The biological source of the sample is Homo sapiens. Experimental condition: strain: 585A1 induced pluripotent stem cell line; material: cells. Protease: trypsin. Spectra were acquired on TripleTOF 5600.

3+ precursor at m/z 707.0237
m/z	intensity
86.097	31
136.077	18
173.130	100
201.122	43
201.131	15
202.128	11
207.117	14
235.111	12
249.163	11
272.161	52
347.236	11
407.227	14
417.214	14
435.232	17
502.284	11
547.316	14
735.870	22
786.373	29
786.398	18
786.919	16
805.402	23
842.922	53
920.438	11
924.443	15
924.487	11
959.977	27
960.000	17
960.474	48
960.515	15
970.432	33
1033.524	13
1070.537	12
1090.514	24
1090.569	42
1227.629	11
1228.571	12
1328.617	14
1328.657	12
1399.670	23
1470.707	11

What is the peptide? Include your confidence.
SLAYLTAATHGLDEEAESLK
ID confidence: 0.99
Competing matches: n/a

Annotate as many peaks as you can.
86.097  L/I immonium
136.077  Y immonium
173.130  a2
201.122  b2
272.161  b3
407.227  a4
417.214  b4-H2O
435.232  b4
547.316  y5
735.870  y14²⁺
786.373  y15²⁺
805.402  y7
842.922  y16²⁺
920.438  y8
924.443  y17²⁺
959.977  y18²⁺
960.474  y18²⁺ isotope
1033.524  y9
1090.514  y10
1328.617  y12
1399.670  y13
1470.707  y14

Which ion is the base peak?
It is a2 at m/z 173.130: the first 2 residues (SL), charge 1+, minus CO.